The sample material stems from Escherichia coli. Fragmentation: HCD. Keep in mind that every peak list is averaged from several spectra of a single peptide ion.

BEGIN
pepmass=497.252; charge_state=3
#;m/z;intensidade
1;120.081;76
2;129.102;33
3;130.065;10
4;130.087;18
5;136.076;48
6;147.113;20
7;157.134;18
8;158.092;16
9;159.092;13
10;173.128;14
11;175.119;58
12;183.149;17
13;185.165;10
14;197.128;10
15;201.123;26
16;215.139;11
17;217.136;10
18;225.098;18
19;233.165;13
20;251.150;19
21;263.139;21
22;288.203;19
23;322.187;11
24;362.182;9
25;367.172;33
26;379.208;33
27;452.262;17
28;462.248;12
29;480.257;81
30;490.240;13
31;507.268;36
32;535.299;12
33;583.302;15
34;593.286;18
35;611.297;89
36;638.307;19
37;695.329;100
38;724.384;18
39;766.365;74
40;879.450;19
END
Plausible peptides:
  HSAALMLAGMQGFR - 99%
Formula: C64H104N20O17S2
Matched intensity: 69%
Protein: 2-octaprenylphenol hydroxylase (ubiI, P25535)
Protein's organism: Escherichia coli
Ions assigned: y6+ (695.329) | b6+ (611.297) | b5+ (480.257) | F immonium (120.081) | y7+ (766.365) | y1+ (175.119) | y4+ (507.268) | b4+ (367.172) | y3+ (379.208) | y8+ (879.450) | y5+ (638.307) | b2+ (225.098) | b6-H2O+ (593.286) | b7+ (724.384) | a5+ (452.262) | y1-NH3+ (158.092) | a6+ (583.302) | y4-NH3+ (490.240) | b5-H2O+ (462.248) | y2+ (322.187) | y3-NH3+ (362.182)